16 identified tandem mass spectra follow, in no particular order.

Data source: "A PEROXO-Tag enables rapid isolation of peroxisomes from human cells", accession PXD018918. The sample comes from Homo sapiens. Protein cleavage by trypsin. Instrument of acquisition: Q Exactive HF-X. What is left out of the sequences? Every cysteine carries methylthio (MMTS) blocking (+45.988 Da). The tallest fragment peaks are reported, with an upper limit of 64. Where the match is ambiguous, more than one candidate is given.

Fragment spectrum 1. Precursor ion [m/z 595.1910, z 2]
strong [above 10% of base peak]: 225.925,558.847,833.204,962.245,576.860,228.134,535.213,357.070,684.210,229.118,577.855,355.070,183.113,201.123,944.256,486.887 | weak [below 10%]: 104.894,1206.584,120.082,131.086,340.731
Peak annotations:
mz,ion
535.213,y(4)
684.210,y(5)
833.204,y(6)
962.245,y(7)
228.134,b(3)
Best hit: GAVECCPNCR, 90%
Molecular formula: C42H72N14O14S6; Explained intensity: 36%

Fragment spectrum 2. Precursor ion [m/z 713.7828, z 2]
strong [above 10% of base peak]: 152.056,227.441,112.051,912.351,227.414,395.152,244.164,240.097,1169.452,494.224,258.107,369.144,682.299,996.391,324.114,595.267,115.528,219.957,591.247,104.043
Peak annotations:
mz,ion
324.114,y(2)
395.152,y(3)
494.224,y(4)
595.267,y(5)
682.299,y(6)
912.351,y(8)
1169.452,y(10)
258.107,b(2)
240.097,b(2)-H2O
Best hit: EQEQDDSTVACR, 99%
Molecular formula: C53H87N17O25S2; Explained intensity: 40%

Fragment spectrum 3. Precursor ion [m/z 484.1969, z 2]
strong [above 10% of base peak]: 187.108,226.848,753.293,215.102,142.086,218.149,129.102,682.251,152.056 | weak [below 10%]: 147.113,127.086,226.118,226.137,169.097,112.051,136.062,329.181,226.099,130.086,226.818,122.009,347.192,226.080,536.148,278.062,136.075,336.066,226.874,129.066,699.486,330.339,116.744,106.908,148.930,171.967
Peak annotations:
mz,ion
147.113,y(1)
218.149,y(2)
347.192,y(3)
682.251,y(6)
753.293,y(7)
215.102,b(2)
129.102,y(1)-H2O
130.086,y(1)-NH3
329.181,y(3)-H2O
187.108,a(2)
129.066,AG internal
278.062,AGC internal
336.066,GCE internal
Best hit: DVAGCEEAK, 99%
Molecular formula: C37H62N10O16S2; Explained intensity: 59%

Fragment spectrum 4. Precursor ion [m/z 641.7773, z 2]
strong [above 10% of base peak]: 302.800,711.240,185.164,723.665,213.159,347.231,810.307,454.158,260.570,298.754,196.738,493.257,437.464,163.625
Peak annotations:
mz,ion
711.240,y(5)
810.307,y(6)
213.159,b(2)
185.164,a(2)
Best hit: VLEMVEECER, 90%
Molecular formula: C51H87N13O19S3; Explained intensity: 32%

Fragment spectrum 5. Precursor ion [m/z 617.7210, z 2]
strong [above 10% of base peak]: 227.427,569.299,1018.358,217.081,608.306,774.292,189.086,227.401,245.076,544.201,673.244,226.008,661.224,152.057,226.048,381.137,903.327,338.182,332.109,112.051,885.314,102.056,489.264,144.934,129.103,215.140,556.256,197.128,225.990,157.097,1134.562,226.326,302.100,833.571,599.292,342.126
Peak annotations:
mz,ion
381.137,y(3)
544.201,y(4)
673.244,y(5)
774.292,y(6)
903.327,y(7)
1018.358,y(8)
217.081,b(2)
332.109,b(3)
885.314,y(7)-H2O
189.086,a(2)
102.056,immonium E
Best hit: SEDETEYGCR, 99%
Molecular formula: C47H71N13O22S2; Explained intensity: 38%

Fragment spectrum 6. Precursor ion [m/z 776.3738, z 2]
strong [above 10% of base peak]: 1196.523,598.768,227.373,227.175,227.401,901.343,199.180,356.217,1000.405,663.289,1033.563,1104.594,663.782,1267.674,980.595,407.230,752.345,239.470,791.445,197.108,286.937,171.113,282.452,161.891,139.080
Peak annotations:
mz,ion
752.345,y(6)
901.343,y(7)
1000.405,y(8)
1196.523,y(10)
598.768,y(10) 2+
663.289,y(11) 2+
227.175,b(2)
356.217,b(3)
199.180,a(2)
Best hit: LLEPVVCMSDMLR, 90%
Molecular formula: C65H114N16O19S4; Explained intensity: 55%

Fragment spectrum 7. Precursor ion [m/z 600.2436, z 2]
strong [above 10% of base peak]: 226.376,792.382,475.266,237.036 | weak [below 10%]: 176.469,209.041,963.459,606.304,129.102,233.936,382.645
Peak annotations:
mz,ion
475.266,y(4)
606.304,y(5)
792.382,y(6)
963.459,y(8)
237.036,b(2)
129.102,y(1)-H2O
209.041,a(2)
Best hit: CSGNWMWAAK, 90%
Molecular formula: C52H74N14O13S3; Explained intensity: 38%

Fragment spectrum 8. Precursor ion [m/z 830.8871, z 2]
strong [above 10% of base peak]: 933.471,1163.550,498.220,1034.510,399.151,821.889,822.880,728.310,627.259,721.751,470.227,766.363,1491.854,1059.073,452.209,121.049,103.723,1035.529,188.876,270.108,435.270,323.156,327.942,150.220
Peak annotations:
mz,ion
933.471,y(8)
1034.510,y(9)
1163.550,y(10)
766.363,y(14) 2+
399.151,b(4)
498.220,b(5)
627.259,b(6)
728.310,b(7)
470.227,a(5)
821.889,precursor-H2O 2+
270.108,GPD internal
Best hit: (+42.01)-SGPDVETPSAIQICR, 90%
Molecular formula: C68H113N19O25S2; Explained intensity: 64%

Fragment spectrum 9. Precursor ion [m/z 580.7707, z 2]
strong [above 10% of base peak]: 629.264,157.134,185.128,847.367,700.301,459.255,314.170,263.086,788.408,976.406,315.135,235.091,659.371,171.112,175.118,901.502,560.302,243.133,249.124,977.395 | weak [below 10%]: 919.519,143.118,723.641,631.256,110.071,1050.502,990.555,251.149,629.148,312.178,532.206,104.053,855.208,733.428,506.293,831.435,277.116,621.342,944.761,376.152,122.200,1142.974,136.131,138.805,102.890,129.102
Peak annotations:
mz,ion
175.118,y(1)
312.178,y(2)
532.206,y(4)
629.264,y(5)
315.135,y(5) 2+
700.301,y(6)
847.367,y(7)
976.406,y(8)
185.128,b(2)
314.170,b(3)
157.134,a(2)
243.133,LE internal
249.124,EF-CO internal
277.116,EF internal
110.071,immonium H
Best hit: ALEFAPACHR, 99%
Molecular formula: C50H77N15O13S2; Explained intensity: 57%

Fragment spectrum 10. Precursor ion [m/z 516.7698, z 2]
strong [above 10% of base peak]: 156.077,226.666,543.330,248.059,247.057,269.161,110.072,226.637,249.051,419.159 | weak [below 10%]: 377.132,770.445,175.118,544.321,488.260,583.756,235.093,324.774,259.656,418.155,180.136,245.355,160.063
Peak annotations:
mz,ion
175.118,y(1)
543.330,y(5)
770.445,y(7)
377.132,b(3)
235.093,a(2)
Best hit: LCNIPLASR, 98%
Molecular formula: C43H77N13O12S2; Explained intensity: 17%

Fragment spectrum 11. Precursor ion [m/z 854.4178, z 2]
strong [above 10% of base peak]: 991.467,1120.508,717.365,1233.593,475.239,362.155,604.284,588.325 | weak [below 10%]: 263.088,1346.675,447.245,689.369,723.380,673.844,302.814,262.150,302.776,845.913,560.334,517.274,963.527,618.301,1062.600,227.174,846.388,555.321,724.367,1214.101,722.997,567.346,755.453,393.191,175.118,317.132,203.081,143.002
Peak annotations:
mz,ion
175.118,y(1)
262.150,y(2)
393.191,y(3)
991.467,y(8)
1120.508,y(9)
1233.593,y(10)
1346.675,y(11)
673.844,y(11) 2+
723.380,y(12) 2+
263.088,b(2)
362.155,b(3)
475.239,b(4)
588.325,b(5)
717.365,b(6)
447.245,a(4)
689.369,a(6)
227.174,IL internal
Best hit: LCVILEPMQELMSR, 99%
Molecular formula: C72H126N18O21S4; Explained intensity: 82%

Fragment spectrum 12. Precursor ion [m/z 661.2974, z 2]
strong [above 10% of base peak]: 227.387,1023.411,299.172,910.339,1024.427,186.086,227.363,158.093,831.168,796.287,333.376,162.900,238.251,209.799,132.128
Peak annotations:
mz,ion
796.287,y(6)
910.339,y(7)
1023.411,y(8)
186.086,b(2)
299.172,b(3)
158.093,a(2)
Best hit: NAIINCLDEDR, 90%
Molecular formula: C52H88N16O20S2; Explained intensity: 51%

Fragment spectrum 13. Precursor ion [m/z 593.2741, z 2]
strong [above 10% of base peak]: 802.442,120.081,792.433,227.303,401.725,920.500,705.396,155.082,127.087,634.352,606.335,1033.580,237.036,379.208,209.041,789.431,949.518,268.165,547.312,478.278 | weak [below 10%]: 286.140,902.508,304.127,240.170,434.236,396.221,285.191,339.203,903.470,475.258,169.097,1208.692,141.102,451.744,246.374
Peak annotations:
mz,ion
434.236,y(4)
634.352,y(6)
705.396,y(7)
802.442,y(8)
401.725,y(8) 2+
949.518,y(9)
475.258,y(9) 2+
237.036,b(2)
209.041,a(2)
141.102,PA-CO internal
169.097,PA internal
120.081,immonium F
Best hit: SCFPASLTASR, 99%
Molecular formula: C49H80N14O16S2; Explained intensity: 46%

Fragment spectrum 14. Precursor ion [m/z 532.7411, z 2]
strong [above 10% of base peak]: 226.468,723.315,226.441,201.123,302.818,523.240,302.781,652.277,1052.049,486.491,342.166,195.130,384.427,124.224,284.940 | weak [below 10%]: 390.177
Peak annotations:
mz,ion
523.240,y(4)
652.277,y(5)
723.315,y(6)
342.166,b(3)
Best hit: (+42.01)-ADLAECNIK, 90%
Molecular formula: C43H73N11O16S2; Explained intensity: 22%

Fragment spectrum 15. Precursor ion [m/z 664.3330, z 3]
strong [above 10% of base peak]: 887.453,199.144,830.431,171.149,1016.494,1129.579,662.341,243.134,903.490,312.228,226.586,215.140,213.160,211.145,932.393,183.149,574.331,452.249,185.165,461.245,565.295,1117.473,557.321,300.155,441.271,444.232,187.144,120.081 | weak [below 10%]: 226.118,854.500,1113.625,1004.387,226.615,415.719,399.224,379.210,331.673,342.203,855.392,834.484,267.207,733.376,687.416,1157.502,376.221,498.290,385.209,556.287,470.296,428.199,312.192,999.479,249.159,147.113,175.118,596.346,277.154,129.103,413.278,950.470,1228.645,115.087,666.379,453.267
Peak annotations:
mz,ion
175.118,y(1)
461.245,y(5)
574.331,y(6)
687.416,y(7)
834.484,y(8)
932.393,b(8)
1157.502,b(10)
120.081,immonium F
Best hit: RPTEICADPQFIIGGATR, 90%
Molecular formula: C85H139N25O26S2; Explained intensity: 8%

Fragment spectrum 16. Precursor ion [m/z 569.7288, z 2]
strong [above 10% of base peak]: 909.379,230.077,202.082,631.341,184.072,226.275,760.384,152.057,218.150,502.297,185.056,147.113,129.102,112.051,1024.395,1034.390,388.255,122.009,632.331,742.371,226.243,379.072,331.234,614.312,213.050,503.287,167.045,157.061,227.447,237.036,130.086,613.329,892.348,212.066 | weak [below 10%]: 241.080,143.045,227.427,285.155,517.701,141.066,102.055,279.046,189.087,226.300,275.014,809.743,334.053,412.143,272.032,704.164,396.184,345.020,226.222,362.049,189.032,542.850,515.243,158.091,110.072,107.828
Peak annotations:
mz,ion
147.113,y(1)
218.150,y(2)
331.234,y(3)
388.255,y(4)
502.297,y(5)
631.341,y(6)
760.384,y(7)
909.379,y(8)
230.077,b(2)
379.072,b(3)
129.102,y(1)-H2O
130.086,y(1)-NH3
613.329,y(6)-H2O
614.312,y(6)-NH3
742.371,y(7)-H2O
892.348,y(8)-NH3
212.066,b(2)-H2O
213.050,b(2)-NH3
362.049,b(3)-NH3
202.082,a(2)
279.046,CE internal
285.155,NGL internal
102.055,immonium E
Best hit: NDCEENGLAK, 99%
Molecular formula: C43H71N13O19S2; Explained intensity: 56%